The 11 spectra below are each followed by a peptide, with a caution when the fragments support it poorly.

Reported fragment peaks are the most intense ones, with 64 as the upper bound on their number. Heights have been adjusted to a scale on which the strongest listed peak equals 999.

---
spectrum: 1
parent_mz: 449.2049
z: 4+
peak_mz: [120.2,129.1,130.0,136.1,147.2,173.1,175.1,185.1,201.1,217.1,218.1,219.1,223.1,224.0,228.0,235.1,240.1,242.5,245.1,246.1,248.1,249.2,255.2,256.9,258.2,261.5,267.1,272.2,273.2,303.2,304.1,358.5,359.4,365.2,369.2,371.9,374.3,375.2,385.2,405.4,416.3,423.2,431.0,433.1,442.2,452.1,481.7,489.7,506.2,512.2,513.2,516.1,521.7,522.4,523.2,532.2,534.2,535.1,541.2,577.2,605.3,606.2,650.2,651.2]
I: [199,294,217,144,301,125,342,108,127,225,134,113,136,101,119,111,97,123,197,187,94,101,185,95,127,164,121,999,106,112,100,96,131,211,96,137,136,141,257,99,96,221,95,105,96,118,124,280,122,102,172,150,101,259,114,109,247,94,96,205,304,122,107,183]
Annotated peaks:
y1: 175.1
y2-NH3: 255.2
y2: 272.2
y3: 385.2
b3: 433.1
y8++: 521.7
y4: 522.4
y4 iso1: 523.2
b4: 534.2
b4 iso1: 535.1
b5: 605.3
b5 iso1: 606.2
Sequence: M(ox)RETAFDEEM(ox)HLPR (confidence 99%)

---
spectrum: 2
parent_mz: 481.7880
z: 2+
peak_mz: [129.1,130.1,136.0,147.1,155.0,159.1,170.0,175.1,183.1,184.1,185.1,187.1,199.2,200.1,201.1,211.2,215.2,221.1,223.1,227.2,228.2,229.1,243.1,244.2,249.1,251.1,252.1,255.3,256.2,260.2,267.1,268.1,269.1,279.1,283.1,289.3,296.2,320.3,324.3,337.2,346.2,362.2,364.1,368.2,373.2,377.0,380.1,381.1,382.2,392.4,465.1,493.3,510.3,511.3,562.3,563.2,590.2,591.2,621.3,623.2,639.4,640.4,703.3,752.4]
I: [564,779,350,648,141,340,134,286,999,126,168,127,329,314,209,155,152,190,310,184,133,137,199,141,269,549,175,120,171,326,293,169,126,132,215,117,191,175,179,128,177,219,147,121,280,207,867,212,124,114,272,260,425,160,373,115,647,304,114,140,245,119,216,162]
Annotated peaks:
y1-H2O: 129.1
y1: 147.1
a2: 183.1
b2: 211.2
y2-NH3: 243.1
y2: 260.2
a3: 296.2
y5++: 320.3
y3: 373.2
y4-NH3: 493.3
y4: 510.3
y4 iso1: 511.3
b5: 590.2
b5 iso1: 591.2
y5: 639.4
y5 iso1: 640.4
b6: 703.3
y6: 752.4
Sequence: (-nh3)-QVLEHLLK (confidence 99%)

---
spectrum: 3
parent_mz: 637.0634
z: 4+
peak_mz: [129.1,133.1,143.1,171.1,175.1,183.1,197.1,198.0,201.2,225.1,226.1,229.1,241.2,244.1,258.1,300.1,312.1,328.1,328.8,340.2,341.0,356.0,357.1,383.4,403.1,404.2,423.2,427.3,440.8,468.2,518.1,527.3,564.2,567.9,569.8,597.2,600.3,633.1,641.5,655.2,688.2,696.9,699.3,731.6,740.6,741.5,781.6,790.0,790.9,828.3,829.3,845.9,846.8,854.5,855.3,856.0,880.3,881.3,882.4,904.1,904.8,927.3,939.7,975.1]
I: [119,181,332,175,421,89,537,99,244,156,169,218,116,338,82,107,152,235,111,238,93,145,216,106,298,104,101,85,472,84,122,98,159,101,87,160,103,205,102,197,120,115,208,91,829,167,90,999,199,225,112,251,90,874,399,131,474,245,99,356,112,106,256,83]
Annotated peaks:
y1: 175.1
a2: 197.1
b2: 225.1
a3: 312.1
y5++: 328.1
b3: 340.2
y3: 403.1
y3 iso1: 404.2
y7++: 440.8
b4: 468.2
y4: 518.1
b5: 597.2
y5: 655.2
y11++: 696.9
y12++: 740.6
y13++: 790.0
y14++: 854.5
y7: 880.3
y7 iso1: 881.3
y15++: 904.1
y16++: 939.7
y17++: 975.1
Sequence: (-h2o)-EIDQEAAVEVSQLRDPQHDLDR (confidence 99%)

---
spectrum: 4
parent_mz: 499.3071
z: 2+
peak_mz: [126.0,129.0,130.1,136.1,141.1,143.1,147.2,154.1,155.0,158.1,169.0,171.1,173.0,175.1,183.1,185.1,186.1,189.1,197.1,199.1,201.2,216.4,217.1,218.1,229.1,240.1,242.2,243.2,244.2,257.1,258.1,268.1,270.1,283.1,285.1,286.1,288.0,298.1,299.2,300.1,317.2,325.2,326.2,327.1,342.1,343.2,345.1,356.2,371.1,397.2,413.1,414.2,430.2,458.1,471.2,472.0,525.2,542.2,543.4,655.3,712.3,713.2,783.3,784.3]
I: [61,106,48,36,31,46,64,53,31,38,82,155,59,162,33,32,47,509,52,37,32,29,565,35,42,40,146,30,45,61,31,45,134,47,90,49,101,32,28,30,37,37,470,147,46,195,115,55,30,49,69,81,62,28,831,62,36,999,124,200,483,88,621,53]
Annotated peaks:
a1: 143.1
b1: 171.1
y1: 189.1
b2: 242.2
y2-H2O: 268.1
y2: 286.1
a3: 342.1
y7++: 414.2
b4: 471.2
b4 iso1: 472.0
b5-NH3: 525.2
b5: 542.2
b5 iso1: 543.4
b6: 712.3
b6 iso1: 713.2
Sequence: (ac)-KAKTAK(ac)PK(ac) (confidence 40%); else K(ac)AKTAK(ac)PK(ac) (confidence 35%); else LRTRGAPAR (confidence 5%); else KAK(ac)TAK(ac)PK(ac) (confidence 5%)

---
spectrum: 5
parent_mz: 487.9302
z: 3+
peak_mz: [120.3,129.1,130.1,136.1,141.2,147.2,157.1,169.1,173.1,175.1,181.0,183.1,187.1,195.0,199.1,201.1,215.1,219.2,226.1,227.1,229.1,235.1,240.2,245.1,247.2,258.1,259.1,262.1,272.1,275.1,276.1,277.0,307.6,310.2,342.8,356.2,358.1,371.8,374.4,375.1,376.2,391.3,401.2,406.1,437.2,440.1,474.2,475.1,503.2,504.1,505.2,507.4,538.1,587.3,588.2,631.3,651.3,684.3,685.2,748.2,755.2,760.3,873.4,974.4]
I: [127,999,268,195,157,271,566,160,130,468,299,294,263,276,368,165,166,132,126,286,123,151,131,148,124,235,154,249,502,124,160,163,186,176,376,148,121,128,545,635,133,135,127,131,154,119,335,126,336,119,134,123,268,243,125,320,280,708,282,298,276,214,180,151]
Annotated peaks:
y1-H2O: 157.1
y1: 175.1
b2: 262.1
b6-H2O++: 342.8
y3-H2O: 356.2
b3-NH3: 358.1
y3: 374.4
b3: 375.1
b3 iso1: 376.2
y7++: 437.2
y4: 503.2
y4 iso1: 504.1
y5: 631.3
y6: 760.3
y7: 873.4
y8: 974.4
Sequence: NM(ox)LLTLEQEAKR (confidence 99%)

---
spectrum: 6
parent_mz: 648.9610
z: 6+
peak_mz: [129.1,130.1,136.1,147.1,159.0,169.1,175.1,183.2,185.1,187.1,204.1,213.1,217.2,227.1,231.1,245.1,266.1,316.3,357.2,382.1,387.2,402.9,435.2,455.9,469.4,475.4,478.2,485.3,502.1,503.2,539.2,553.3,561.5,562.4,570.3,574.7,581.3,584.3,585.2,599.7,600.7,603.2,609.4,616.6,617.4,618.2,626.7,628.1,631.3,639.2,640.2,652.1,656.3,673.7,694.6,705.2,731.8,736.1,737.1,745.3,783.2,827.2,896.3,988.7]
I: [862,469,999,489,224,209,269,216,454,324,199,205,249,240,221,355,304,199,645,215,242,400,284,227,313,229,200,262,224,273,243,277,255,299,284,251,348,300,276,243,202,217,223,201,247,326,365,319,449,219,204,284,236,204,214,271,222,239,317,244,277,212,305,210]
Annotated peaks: nothing assigned
Sequence: unassigned

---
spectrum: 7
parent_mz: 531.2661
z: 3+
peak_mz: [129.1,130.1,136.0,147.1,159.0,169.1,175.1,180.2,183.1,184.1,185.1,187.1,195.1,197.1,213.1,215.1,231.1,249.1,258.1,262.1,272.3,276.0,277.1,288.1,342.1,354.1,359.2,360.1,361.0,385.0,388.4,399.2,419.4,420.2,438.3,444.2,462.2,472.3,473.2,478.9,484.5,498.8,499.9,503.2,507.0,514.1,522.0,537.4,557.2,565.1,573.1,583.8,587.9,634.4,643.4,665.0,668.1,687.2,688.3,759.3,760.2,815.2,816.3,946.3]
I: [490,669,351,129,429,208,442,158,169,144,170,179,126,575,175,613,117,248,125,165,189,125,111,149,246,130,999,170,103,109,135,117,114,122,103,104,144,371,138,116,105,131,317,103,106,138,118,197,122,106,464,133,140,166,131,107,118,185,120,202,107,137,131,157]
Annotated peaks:
immonium W: 159.0
y1: 175.1
y3++: 180.2
a2: 215.1
y2: 262.1
y3-NH3: 342.1
b3-H2O: 354.1
y3: 359.2
y3 iso1: 360.1
y4: 472.3
y9++: 537.4
y5: 573.1
y6: 759.3
y6 iso1: 760.2
Sequence: EIEM(ox)KGEWTLPSR (confidence 99%)

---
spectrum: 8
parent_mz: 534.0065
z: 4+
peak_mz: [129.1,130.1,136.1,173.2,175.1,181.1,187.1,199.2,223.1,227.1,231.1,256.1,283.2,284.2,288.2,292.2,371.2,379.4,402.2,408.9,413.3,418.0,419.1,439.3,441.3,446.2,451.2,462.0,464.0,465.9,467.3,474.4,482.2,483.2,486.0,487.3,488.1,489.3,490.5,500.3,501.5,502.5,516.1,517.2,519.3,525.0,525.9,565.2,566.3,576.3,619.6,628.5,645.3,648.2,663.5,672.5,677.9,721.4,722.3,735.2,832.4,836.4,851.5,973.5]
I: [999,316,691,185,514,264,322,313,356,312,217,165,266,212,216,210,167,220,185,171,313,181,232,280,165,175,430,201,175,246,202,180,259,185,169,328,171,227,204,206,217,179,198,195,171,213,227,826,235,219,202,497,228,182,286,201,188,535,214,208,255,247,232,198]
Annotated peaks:
immonium Y: 136.1
y1: 175.1
a2: 199.2
b2: 227.1
a3: 256.1
y4++: 283.2
y2: 288.2
y3: 451.2
y8++: 487.3
y4: 565.2
y4 iso1: 566.3
y11++: 628.5
y6: 721.4
y6 iso1: 722.3
y7: 836.4
y8: 973.5
Sequence: (-nh3)-QDGESYKSPGKHDGVNYIR (confidence 99%)

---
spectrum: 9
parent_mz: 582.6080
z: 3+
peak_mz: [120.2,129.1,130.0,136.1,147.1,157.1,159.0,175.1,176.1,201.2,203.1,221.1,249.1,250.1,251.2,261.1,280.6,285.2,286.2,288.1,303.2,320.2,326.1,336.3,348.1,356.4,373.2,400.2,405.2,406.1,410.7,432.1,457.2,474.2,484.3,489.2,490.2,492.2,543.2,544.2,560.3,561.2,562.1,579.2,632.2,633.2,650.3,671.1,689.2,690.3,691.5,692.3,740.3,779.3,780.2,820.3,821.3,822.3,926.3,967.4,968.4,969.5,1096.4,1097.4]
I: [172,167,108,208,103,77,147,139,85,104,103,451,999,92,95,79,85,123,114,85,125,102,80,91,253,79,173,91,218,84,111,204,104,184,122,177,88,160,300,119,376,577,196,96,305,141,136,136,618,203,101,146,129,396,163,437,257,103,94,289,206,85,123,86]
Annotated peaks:
y1: 147.1
immonium W: 159.0
b4++: 203.1
a2: 221.1
b2: 249.1
y4++: 280.6
y2-H2O: 285.2
y2: 303.2
a3: 320.2
b7++: 326.1
b3: 348.1
b4: 405.2
b4 iso1: 406.1
y6++: 410.7
b5-H2O: 474.2
y7++: 484.3
y3: 489.2
b5: 492.2
y4-NH3: 543.2
y4-NH3 iso1: 544.2
y4: 560.3
b6-H2O: 561.2
b6: 579.2
b7: 650.3
y5: 689.2
y5 iso1: 690.3
b8: 779.3
b8 iso1: 780.2
y6: 820.3
y6 iso1: 821.3
b9: 926.3
y7: 967.4
y7 iso1: 968.4
y8: 1096.4
y8 iso1: 1097.4
Sequence: (-nh3)-QHVGSSAEFMEAWRK (confidence 99%)

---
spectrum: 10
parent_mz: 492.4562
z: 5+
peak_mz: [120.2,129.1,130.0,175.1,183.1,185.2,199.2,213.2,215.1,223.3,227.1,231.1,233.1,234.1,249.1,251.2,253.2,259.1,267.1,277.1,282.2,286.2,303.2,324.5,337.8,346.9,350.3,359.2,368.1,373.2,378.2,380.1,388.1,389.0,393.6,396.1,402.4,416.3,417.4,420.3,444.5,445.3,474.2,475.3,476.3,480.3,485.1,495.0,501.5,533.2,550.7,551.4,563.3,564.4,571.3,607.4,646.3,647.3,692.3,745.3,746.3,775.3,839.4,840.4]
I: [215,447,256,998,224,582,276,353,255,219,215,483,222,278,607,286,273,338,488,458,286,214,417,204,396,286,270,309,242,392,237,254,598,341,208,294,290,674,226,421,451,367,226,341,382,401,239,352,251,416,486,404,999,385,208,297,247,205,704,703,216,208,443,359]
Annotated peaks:
y1: 175.1
a2: 185.2
b2: 213.2
y4++: 282.2
y2-NH3: 286.2
y2: 303.2
y5++: 346.9
b3: 350.3
b6++: 373.2
y3: 416.3
y3 iso1: 417.4
b9++: 550.7
y4: 563.3
y4 iso1: 564.4
b10++: 607.4
y5: 692.3
b6 or b12++: 745.3
y6: 839.4
Sequence: VLHEEHIELLM(ox)EEFEFLKR at M+1 (confidence 99%)

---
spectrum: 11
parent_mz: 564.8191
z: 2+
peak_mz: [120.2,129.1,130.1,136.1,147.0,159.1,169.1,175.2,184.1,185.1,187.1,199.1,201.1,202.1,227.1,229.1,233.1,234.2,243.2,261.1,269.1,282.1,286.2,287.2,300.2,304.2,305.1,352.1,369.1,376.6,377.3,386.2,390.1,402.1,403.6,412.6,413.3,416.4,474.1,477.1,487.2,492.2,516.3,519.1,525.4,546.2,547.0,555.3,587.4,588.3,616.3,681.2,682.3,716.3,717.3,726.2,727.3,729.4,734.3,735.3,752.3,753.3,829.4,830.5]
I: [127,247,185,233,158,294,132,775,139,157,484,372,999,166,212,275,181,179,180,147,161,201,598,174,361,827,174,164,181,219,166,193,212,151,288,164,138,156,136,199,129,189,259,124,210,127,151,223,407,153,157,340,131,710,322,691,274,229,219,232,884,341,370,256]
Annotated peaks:
y1: 175.2
b2: 185.1
b3-H2O: 282.1
y2-H2O: 286.2
b3: 300.2
y2: 304.2
b4: 413.3
y3: 474.1
y4: 587.4
y4 iso1: 588.3
y5: 716.3
y5 iso1: 717.3
y6: 829.4
y6 iso1: 830.5
Sequence: AIDLEIK(ac)ER (confidence 99%)

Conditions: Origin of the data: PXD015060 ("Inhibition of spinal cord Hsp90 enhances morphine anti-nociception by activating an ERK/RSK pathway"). In terms of species, the sample is from Mus musculus. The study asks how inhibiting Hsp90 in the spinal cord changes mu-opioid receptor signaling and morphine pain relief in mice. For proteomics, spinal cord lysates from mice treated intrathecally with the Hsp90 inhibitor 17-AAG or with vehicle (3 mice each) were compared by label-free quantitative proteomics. The instrument in this experiment was Orbitrap Fusion Lumos. Low-resolution MS/MS; allow 0.5 m/z on fragment masses.